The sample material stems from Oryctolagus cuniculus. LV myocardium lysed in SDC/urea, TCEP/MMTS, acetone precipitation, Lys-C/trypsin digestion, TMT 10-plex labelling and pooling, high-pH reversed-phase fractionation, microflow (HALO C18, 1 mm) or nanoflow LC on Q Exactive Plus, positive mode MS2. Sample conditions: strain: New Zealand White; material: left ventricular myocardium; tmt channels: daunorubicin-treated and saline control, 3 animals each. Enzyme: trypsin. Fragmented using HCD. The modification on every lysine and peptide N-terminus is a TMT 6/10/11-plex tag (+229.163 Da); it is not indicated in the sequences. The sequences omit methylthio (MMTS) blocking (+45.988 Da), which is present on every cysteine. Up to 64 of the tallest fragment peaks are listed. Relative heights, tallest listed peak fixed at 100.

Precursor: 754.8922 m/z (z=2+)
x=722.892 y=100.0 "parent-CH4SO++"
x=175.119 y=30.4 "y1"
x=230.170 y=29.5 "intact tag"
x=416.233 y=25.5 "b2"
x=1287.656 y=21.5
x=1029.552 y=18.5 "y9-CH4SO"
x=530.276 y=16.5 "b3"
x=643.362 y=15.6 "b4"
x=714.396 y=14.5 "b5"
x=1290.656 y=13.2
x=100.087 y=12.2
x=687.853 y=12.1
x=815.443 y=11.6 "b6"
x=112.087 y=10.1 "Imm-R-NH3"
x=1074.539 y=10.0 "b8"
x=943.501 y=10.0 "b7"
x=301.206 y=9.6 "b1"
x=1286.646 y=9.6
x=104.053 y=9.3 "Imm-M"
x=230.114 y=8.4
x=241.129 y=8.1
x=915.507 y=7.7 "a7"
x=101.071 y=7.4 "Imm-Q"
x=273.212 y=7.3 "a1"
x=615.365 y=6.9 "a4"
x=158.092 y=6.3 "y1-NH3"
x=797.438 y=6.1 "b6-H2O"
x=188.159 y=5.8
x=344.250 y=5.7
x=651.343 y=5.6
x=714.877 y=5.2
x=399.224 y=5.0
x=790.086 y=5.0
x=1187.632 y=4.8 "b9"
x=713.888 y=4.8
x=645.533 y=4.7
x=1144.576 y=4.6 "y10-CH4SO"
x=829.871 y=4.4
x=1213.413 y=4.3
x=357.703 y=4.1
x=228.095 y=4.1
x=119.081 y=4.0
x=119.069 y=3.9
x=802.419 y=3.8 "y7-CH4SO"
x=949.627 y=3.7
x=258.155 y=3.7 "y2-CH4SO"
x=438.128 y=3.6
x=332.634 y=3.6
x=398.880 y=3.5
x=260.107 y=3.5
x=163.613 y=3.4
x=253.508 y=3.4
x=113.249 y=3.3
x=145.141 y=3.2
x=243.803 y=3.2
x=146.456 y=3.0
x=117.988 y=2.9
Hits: {"ADNLATQMLM(ox)R": "95%"}
Theoretical neutral mass: 1507.7690 Da
Mass error: +0.6 ppm
Share of listed intensity explained: 66%
Protein match: Sarcalumenin (SRL, P13666)
Position in protein: 256-266